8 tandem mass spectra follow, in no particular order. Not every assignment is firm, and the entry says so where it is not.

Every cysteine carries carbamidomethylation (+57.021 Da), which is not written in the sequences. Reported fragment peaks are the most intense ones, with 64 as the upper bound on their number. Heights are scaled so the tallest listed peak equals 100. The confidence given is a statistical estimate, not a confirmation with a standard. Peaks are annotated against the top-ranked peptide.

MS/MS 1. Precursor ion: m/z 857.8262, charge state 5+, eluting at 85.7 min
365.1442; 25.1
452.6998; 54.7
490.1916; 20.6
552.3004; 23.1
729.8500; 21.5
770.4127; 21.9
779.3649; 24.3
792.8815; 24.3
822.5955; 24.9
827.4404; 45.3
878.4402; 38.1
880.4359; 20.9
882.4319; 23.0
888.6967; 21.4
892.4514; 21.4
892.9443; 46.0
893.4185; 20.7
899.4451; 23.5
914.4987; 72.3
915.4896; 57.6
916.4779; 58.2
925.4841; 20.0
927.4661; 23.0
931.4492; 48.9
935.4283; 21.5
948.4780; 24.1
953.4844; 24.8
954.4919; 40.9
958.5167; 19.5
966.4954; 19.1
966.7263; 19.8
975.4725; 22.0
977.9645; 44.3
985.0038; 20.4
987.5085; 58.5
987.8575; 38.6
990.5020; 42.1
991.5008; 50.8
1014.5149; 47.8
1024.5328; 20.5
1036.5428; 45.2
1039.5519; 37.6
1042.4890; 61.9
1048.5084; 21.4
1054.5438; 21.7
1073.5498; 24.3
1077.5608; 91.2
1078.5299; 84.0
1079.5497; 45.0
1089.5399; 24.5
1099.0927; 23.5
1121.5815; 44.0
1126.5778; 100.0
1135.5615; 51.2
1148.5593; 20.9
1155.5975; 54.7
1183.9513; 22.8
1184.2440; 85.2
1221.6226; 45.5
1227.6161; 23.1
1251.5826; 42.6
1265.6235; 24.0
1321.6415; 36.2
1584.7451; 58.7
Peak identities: y4 at 552.3004 | y7 at 914.4987 | y8 at 1077.5608 | y13 at 1584.7451 | y13(2+) at 792.8815 | y15(2+) at 892.9443 | y23(3+) at 916.4779 | y30(3+) at 1183.9513 | b3 at 365.1442 | y16-NH3(2+) at 948.4780
Shortlist:
1. YNSQNQSNNQFVLYRITEATKTVGSDTFYSFKYEIK selected as M+1 [weak]
Measured neutral mass: 4284.095 Da (M+1 peak)

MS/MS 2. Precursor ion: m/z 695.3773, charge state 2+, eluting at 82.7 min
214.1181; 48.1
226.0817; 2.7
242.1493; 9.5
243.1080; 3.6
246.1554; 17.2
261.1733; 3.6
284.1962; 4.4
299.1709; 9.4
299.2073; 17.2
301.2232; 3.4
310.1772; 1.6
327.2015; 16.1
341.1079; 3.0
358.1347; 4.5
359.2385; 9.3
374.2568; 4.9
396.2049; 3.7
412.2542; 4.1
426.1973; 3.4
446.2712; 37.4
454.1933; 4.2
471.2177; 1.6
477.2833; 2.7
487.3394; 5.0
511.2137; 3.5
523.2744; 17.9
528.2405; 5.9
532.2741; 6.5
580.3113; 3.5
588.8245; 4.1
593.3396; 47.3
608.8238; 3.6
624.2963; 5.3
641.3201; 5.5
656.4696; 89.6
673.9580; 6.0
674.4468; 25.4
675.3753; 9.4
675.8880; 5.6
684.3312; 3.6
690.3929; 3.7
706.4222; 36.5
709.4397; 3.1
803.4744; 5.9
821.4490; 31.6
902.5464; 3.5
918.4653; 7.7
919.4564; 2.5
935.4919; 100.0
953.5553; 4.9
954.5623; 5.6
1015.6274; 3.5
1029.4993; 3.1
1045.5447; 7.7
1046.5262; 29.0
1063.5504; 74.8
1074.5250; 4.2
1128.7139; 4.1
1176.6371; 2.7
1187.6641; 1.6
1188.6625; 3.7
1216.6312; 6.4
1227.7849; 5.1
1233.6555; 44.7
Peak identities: y2 at 246.1554 | y3 at 359.2385 | y4 at 446.2712 | y5 at 593.3396 | y6 at 706.4222 | y7 at 821.4490 | y8 at 935.4919 | y9 at 1063.5504 | y9(2+) at 532.2741 | y10 at 1176.6371 | y10(2+) at 588.8245 | y11 at 1233.6555 | b2 at 214.1181 | b3 at 327.2015 | b6 at 684.3312 | y8-NH3 at 918.4653 | y9-H2O at 1045.5447 | y9-NH3 at 1046.5262 | y9-H2O(2+) at 523.2744 | y10-NH3(2+) at 580.3113 | y11-NH3 at 1216.6312 | y11-NH3(2+) at 608.8238 | a3 at 299.2073 | internal LQ at 242.1493 | internal QN at 243.1080 | internal GLQ at 299.1709 | internal QND at 358.1347 | internal LQND at 471.2177
Shortlist:
1. [Carbamyl]-LGLQNDLFSLAR [very strong]
Mass error: -0.8 ppm | Measured neutral mass: 1388.740 Da

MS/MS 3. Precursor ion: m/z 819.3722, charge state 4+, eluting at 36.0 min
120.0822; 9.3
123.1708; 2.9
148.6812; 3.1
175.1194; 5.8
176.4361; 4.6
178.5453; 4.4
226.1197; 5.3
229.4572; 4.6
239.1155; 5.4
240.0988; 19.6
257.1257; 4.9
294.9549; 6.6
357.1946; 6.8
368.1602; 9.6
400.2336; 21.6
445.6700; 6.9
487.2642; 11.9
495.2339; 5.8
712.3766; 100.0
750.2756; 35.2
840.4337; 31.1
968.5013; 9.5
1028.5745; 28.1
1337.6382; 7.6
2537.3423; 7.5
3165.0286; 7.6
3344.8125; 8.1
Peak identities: y1 at 175.1194 | y3 at 400.2336 | y4 at 487.2642 | y6 at 712.3766 | y7 at 840.4337 | y8 at 968.5013 | b6 at 750.2756 | internal QP at 226.1197 | internal QQ at 257.1257 | imm F at 120.0822
Shortlist:
1. M[Oxidation]YHGMNPSNGDGFLEQQQQQQQPQSPQR [weak]
2. MYHGM[Oxidation]NPSNGDGFLEQQQQQQQPQSPQR [very weak]
Localization is not certain.
Measured neutral mass: 3273.460 Da

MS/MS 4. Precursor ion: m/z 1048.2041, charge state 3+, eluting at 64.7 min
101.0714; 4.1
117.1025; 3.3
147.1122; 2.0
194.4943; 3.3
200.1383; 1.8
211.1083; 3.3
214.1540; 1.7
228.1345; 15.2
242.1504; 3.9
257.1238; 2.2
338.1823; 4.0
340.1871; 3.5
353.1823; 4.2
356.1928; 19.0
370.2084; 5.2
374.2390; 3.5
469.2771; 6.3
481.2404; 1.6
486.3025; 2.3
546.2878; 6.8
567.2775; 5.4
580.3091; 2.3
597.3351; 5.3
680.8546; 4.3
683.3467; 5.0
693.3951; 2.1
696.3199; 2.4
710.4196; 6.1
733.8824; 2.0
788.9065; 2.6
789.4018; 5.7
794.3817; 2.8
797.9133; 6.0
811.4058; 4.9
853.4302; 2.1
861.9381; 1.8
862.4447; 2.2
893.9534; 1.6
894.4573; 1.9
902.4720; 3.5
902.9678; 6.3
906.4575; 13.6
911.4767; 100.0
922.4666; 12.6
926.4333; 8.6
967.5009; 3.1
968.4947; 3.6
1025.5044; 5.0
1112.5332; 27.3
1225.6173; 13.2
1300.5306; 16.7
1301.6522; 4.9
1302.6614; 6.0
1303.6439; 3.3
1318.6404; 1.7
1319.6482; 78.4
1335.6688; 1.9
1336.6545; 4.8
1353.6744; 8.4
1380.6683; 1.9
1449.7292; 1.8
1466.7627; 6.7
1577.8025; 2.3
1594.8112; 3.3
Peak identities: y1 at 147.1122 | y3 at 374.2390 | y5 at 546.2878 | y6 at 683.3467 | y7 at 811.4058 | y8 at 926.4333 | y9 at 1025.5044 | y10 at 1112.5332 | y11 at 1225.6173 | y12 at 1353.6744 | y13 at 1466.7627 | y13(2+) at 733.8824 | y14 at 1594.8112 | y14(2+) at 797.9133 | y15(2+) at 861.9381 | y16(2+) at 911.4767 | y7-NH3 at 794.3817 | y12-H2O at 1335.6688 | y12-NH3 at 1336.6545 | y13-NH3 at 1449.7292 | y14-NH3 at 1577.8025 | y14-H2O(2+) at 788.9065 | y14-NH3(2+) at 789.4018 | y15-NH3(2+) at 853.4302 | y16-H2O(2+) at 902.4720 | y16-NH3(2+) at 902.9678 | b12-H2O at 1303.6439 | internal KA at 200.1383 | internal QL-CO at 214.1540 | internal VQ at 228.1345 | internal QL at 242.1504 | internal QQ at 257.1238 | internal VQQ at 356.1928 | internal QQL at 370.2084 | internal VQQL at 469.2771 | imm Q at 101.0714 | y15(2+) 13C at 862.4447
Shortlist:
1. SKAEAEALYQ[Deamidated]TKVQQLQISVDQHGDNLK [moderate]
2. SKAEAEALYQTKVQQLQISVDQHGDNLK selected as M+1 [very weak]
3. SKAEAEALYQTKVQ[Deamidated]QLQISVDQHGDNLK [very weak]
Measured neutral mass: 3141.590 Da

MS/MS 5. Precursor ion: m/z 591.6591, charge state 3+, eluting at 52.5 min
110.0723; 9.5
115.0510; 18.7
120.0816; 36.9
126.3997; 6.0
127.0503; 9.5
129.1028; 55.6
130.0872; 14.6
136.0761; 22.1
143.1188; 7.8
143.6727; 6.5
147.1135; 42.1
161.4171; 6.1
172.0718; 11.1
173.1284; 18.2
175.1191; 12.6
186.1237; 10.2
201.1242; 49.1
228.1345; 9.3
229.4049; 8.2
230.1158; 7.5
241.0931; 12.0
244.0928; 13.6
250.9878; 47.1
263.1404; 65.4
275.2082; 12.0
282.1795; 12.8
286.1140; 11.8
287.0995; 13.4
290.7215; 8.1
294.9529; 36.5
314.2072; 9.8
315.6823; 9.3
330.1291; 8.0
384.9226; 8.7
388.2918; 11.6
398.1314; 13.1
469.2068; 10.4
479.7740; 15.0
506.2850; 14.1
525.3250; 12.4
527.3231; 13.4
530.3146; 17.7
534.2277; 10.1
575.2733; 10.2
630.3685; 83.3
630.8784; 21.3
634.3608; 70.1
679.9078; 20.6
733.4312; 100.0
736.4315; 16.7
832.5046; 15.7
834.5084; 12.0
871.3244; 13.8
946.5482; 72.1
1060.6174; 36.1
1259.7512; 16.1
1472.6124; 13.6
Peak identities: y1 at 147.1135 | y2 at 275.2082 | y3 at 388.2918 | y5 at 634.3608 | y6 at 733.4312 | y7 at 832.5046 | y8 at 946.5482 | y9(2+) at 530.3146 | y11 at 1259.7512 | y11(2+) at 630.3685 | y12(2+) at 679.9078 | b2 at 115.0510 | b3 at 172.0718 | b4 at 287.0995 | y1-H2O at 129.1028 | y1-NH3 at 130.0872 | b5-NH3 at 398.1314 | internal SL-CO at 173.1284 | internal SL at 201.1242 | internal QV at 228.1345 | internal N[Deamidated]Q at 244.0928 | internal SLL at 314.2072
Shortlist:
1. GGGN[Deamidated]QVSLLNVVMDLKK [moderate]
2. GGGNQ[Deamidated]VSLLNVVMDLKK [very weak]
Localization is not certain.
Measured neutral mass: 1771.955 Da

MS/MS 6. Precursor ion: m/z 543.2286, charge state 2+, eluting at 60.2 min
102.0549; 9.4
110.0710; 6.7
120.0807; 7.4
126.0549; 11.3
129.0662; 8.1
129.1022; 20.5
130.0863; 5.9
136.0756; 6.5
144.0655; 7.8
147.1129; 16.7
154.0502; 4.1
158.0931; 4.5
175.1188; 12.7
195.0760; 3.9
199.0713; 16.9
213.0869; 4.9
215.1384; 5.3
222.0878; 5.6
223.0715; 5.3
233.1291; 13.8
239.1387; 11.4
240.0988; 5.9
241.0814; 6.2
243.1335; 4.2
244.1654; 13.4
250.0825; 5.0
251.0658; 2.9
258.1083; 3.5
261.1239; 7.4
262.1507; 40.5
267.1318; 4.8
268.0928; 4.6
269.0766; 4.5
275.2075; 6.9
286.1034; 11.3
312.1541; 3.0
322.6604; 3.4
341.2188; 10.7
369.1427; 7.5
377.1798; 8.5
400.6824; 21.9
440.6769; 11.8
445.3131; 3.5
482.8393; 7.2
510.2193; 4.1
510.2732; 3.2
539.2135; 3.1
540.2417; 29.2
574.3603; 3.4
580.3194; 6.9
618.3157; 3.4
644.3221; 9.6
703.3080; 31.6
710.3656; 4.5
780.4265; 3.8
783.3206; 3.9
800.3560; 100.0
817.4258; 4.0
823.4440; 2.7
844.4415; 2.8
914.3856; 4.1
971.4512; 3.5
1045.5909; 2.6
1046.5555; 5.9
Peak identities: y1 at 175.1188 | y2 at 262.1507 | y3 at 377.1798 | y4 at 540.2417 | y5 at 703.3080 | y6 at 800.3560 | y6(2+) at 400.6824 | b2 at 286.1034 | y1-NH3 at 158.0931 | b2-H2O at 268.0928 | b2-NH3 at 269.0766 | a1 at 144.0655 | a2 at 258.1083 | internal PY-CO at 233.1291 | internal PY at 261.1239 | internal PYYD at 539.2135 | imm E at 102.0549 | imm Y at 136.0756
Shortlist:
1. [Acetyl]-ENPYYDSR [very strong]
Mass error: -3.2 ppm | Measured neutral mass: 1084.443 Da

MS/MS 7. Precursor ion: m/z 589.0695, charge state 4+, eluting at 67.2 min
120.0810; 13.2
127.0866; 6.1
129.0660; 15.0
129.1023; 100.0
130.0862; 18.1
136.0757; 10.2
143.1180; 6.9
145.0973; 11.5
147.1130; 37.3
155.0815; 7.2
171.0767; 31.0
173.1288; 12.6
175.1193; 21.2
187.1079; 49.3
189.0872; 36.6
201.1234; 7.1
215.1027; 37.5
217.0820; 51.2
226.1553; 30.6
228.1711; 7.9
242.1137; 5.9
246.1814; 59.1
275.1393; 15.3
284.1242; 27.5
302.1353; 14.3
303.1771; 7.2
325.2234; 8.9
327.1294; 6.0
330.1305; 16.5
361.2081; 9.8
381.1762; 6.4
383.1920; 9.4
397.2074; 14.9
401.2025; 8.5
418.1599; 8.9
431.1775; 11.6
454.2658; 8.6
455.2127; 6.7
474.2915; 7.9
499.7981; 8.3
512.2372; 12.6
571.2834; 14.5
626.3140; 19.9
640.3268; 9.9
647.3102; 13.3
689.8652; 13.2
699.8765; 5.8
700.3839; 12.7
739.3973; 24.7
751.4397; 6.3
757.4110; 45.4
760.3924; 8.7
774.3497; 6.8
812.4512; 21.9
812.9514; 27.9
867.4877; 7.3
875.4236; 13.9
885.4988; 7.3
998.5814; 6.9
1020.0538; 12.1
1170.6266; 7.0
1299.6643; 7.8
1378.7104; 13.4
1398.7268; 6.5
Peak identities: y1 at 147.1130 | y2 at 246.1814 | y3 at 361.2081 | y4 at 474.2915 | y6 at 700.3839 | y7 at 757.4110 | y8 at 885.4988 | y9 at 998.5814 | y9(2+) at 499.7981 | y11 at 1170.6266 | y12 at 1299.6643 | y13(2+) at 699.8765 | y15(2+) at 812.4512 | b2 at 217.0820 | b4 at 431.1775 | y1-H2O at 129.1023 | y1-NH3 at 130.0862 | y2-H2O at 228.1711 | y7-H2O at 739.3973 | y8-H2O at 867.4877 | b5-H2O at 512.2372 | a2 at 189.0872 | internal GPE at 284.1242 | internal DVS at 302.1353 | internal PKV at 325.2234 | internal DVD at 330.1305 | internal GPEI at 397.2074 | internal VDVS at 401.2025 | internal PKVE at 454.2658 | internal PEID at 455.2127 | internal PKVEGD at 626.3140 | y15(2+) 13C at 812.9514
Shortlist:
1. TDVDVSLPKVEGDLKGPEIDVK [very strong]
Mass error: +2.7 ppm | Measured neutral mass: 2352.249 Da

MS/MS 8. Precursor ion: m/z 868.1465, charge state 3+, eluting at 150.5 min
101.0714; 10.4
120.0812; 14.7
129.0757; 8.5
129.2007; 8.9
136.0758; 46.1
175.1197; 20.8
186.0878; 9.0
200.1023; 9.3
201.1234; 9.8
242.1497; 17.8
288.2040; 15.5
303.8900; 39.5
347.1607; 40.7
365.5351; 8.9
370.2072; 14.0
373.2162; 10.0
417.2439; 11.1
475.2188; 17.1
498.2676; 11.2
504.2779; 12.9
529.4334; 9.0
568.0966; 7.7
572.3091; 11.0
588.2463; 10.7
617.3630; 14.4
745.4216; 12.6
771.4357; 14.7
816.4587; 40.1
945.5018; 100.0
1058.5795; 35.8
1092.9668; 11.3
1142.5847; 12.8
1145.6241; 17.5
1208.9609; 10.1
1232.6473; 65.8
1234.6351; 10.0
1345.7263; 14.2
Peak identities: y1 at 175.1197 | y2 at 288.2040 | y3 at 417.2439 | y4 at 504.2779 | y5 at 617.3630 | y6 at 745.4216 | y6(2+) at 373.2162 | y7 at 816.4587 | y8 at 945.5018 | y9 at 1058.5795 | y10 at 1145.6241 | y11 at 1232.6473 | y12 at 1345.7263 | b5-NH3 at 572.3091 | internal QG at 186.0878 | internal AQ at 200.1023 | internal IS at 201.1234 | internal LQ at 242.1497 | internal QLQ at 370.2072 | internal QLQQ at 498.2676 | imm Q at 101.0714 | imm Y at 136.0758
Shortlist:
1. YALQLQQIQGLISSIEAQLSELR selected as M+1 [very weak]
2. YALQLQQIQ[Deamidated]GLISSIEAQLSELR [very weak]
3. YALQLQ[Deamidated]QIQGLISSIEAQLSELR [very weak]
4. YALQ[Deamidated]LQQIQGLISSIEAQLSELR [very weak]
Measured neutral mass: 2601.418 Da (M+1 peak)

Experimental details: The sample comes from Homo sapiens. Enzymatic digestion was performed using trypsin. The method of fragmentation was HCD.